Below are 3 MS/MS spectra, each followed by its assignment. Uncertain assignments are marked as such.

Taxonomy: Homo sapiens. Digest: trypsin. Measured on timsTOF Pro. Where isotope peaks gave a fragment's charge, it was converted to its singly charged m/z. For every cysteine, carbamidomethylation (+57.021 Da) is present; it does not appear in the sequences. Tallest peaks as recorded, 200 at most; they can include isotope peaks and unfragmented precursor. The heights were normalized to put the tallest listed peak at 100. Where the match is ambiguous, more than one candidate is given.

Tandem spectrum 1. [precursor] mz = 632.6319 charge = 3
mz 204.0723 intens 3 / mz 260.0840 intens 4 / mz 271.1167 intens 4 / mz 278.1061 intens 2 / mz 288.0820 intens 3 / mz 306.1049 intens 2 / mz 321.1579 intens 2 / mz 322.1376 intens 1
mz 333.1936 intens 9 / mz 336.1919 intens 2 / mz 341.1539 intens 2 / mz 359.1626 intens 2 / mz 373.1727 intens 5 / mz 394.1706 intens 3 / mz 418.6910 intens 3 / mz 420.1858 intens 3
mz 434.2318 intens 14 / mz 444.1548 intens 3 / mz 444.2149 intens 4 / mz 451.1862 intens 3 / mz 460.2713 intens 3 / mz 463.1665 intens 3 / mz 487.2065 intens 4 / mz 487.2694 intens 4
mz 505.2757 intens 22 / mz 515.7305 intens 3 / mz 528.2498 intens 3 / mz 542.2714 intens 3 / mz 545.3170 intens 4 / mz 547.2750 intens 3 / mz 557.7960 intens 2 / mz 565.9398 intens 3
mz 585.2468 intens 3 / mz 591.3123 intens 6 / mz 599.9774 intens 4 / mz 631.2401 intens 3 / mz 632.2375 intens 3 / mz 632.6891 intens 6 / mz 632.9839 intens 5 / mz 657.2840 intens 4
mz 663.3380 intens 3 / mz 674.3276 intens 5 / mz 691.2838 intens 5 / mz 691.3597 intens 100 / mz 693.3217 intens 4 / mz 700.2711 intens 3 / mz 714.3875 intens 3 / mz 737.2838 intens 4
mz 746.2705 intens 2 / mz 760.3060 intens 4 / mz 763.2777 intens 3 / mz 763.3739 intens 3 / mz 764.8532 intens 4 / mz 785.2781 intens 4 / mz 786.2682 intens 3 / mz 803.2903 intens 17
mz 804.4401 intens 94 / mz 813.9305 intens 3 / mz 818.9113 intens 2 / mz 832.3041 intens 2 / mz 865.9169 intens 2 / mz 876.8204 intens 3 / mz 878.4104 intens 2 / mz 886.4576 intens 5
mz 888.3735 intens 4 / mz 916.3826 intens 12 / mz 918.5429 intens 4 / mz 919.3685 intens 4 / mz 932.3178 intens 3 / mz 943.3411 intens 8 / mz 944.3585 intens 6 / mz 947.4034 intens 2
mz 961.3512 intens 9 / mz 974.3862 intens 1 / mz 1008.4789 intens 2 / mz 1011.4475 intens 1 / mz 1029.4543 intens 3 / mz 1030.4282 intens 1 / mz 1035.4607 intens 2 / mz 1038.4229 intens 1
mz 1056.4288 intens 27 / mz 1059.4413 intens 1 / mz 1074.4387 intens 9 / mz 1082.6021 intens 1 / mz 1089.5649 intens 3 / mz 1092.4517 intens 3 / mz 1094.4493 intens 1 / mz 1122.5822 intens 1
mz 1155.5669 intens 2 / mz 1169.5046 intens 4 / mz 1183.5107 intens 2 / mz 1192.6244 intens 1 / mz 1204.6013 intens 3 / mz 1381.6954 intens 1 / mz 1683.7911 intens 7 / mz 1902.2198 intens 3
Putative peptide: ASTPN[Deamidated]GYDN[Deamidated]GIIWATWK
Assignment confidence: moderate, 80%
Precursor neutral mass: 1894.874 Da
Peak annotations: {"288.08": "DN[Deamidated]G internal", "333.19": "y2", "434.23": "y3", "487.27": "y4-H2O", "505.28": "y4", "674.33": "y5-NH3", "691.36": "y5", "804.44": "y6", "961.35": "b10-H2O", "1074.44": "b11-H2O", "1089.56": "y9", "1092.45": "b11", "1204.60": "y10"}

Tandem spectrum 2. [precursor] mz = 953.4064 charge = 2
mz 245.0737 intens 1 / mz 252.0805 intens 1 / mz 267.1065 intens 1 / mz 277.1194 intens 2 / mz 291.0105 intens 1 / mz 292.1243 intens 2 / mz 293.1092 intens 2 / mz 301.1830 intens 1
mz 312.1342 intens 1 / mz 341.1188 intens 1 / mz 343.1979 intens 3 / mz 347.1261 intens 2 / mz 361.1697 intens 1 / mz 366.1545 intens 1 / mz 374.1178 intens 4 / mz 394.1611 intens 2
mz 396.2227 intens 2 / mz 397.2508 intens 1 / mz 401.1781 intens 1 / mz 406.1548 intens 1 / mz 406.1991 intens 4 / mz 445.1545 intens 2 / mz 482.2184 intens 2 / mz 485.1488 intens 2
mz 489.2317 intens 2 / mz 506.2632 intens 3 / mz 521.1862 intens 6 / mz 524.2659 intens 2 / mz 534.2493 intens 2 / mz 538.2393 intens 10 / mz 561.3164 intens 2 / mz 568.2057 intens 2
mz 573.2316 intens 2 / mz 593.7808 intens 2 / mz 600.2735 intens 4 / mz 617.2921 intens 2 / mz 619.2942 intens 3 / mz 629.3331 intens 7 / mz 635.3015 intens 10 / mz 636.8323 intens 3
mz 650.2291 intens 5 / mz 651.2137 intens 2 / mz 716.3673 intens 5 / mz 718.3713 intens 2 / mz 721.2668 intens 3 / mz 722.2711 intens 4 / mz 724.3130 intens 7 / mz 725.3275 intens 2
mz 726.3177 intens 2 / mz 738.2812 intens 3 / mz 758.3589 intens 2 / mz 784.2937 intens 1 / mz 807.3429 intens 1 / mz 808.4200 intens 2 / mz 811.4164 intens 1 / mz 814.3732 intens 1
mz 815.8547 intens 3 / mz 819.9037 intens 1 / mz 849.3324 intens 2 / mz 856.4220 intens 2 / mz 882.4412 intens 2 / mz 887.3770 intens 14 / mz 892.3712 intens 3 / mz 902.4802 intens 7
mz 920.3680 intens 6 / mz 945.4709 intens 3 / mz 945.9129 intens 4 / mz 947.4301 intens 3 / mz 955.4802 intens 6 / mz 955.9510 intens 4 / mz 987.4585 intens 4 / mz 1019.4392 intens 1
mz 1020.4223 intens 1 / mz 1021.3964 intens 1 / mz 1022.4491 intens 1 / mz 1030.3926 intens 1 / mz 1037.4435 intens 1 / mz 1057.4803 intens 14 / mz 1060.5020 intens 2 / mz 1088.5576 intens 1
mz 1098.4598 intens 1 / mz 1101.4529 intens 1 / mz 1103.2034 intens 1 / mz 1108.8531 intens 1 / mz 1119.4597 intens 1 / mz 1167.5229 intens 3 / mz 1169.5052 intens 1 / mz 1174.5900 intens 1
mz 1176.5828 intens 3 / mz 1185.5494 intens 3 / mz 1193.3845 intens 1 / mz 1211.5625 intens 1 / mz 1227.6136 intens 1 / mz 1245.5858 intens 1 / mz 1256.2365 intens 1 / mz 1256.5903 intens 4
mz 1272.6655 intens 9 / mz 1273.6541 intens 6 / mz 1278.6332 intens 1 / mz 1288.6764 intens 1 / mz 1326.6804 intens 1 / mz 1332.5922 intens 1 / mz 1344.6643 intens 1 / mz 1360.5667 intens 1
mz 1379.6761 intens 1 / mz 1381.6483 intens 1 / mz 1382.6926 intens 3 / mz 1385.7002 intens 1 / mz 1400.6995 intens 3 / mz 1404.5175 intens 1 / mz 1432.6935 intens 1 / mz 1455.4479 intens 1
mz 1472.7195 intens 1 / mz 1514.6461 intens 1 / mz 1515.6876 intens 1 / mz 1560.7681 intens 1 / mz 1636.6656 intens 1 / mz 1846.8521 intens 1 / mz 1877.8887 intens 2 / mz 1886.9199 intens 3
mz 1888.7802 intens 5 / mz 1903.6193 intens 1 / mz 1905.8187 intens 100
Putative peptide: FEDEEAQAVYWHSSAH
Assignment confidence: very strong, 99%
Modified residues: none | Elemental formula: C85H112N22O29 | Calculated monoisotopic mass: 1904.7966 Da | Precursor mass error: +0.9 ppm | Matched intensity: 48% | Bonds covered: 11 of 15 | Protein: Threonine--tRNA ligase 1, cytoplasmic (TARS1, P26639) | Precursor neutral mass: 1904.798 Da
Peak annotations: {"277.12": "b2", "374.12": "EDE internal", "401.18": "y4", "445.15": "DEEA internal", "521.19": "b4", "538.24": "y5", "650.23": "b5", "721.27": "b6", "724.31": "y6", "849.33": "b7", "887.38": "y7", "892.37": "a8", "920.37": "b8", "1019.44": "b9", "1057.48": "y9", "1167.52": "y10-H2O", "1185.55": "y10", "1256.59": "y11", "1514.65": "y13", "1905.82": "p"}

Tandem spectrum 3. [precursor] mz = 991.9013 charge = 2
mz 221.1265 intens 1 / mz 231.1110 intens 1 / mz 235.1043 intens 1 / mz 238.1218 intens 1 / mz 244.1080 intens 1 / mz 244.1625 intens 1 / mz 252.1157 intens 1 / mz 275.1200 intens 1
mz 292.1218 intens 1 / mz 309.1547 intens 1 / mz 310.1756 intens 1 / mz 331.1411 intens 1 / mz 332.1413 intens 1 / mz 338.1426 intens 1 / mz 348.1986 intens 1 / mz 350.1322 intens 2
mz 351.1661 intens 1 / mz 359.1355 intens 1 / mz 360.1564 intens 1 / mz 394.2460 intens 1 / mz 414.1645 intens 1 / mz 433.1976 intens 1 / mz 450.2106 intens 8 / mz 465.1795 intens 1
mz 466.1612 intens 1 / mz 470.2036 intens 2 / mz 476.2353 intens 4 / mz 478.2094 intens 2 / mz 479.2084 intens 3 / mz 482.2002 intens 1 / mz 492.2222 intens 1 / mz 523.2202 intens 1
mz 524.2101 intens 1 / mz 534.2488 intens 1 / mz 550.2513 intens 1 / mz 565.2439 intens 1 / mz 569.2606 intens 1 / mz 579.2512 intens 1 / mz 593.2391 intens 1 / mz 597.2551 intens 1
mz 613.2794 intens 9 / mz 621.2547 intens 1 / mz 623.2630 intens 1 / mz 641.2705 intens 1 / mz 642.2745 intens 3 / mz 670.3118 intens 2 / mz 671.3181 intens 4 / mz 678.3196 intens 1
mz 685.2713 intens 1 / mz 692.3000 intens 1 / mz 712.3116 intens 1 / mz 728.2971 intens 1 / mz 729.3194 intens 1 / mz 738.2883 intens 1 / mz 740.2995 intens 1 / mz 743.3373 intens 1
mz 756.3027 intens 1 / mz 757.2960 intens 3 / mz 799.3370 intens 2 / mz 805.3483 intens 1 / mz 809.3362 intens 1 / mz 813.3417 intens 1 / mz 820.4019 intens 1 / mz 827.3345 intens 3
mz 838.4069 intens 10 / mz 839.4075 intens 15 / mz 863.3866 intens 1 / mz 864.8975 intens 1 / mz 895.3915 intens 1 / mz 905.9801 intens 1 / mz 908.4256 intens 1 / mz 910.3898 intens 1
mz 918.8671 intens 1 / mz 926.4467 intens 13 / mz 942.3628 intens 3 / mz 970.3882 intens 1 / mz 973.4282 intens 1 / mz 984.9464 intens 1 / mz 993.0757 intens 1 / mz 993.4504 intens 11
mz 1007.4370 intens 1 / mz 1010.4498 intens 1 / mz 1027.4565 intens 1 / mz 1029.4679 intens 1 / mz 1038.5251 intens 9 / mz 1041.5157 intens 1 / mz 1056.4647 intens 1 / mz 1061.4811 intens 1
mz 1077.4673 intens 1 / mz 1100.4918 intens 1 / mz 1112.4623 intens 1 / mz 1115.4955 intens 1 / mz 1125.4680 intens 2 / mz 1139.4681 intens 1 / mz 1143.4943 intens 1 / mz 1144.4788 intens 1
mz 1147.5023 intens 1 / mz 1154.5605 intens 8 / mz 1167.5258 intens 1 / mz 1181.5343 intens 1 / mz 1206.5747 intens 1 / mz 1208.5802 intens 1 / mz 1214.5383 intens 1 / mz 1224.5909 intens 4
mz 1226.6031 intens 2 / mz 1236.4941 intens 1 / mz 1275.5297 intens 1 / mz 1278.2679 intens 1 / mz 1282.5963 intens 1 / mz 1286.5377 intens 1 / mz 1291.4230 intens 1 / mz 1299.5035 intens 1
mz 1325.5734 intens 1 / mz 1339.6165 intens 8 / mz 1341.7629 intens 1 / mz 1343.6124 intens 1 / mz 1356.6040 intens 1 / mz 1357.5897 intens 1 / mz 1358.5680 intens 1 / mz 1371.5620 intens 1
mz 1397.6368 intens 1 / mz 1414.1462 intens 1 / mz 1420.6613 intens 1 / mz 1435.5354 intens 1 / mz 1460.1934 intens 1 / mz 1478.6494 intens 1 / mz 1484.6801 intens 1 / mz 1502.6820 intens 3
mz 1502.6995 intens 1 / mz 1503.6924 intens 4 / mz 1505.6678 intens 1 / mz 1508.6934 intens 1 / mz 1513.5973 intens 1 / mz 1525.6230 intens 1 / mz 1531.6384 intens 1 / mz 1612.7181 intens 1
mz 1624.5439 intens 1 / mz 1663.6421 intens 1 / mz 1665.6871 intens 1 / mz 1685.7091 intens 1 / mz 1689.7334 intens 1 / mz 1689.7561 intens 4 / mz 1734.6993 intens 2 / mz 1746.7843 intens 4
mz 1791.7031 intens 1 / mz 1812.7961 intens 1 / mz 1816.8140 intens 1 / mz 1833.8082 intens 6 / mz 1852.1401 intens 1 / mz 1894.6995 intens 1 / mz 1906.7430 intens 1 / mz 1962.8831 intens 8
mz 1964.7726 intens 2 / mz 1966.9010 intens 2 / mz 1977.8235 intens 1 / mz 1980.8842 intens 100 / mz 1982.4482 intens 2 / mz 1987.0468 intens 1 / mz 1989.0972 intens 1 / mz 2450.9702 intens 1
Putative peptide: FTAVEDQYYCVDCYK, carrying a sodium ion in place of a proton (+21.982 Da) at an undetermined site
Assignment confidence: weak, 40%
Precursor neutral mass: 1981.788 Da
Peak annotations: {"221.13": "a2", "231.11": "b2-H2O", "310.18": "y2", "470.20": "y3", "685.27": "b6", "813.34": "b7", "1139.47": "b9", "1299.50": "b10", "1513.60": "b12", "1663.64": "y12", "1734.70": "y13"}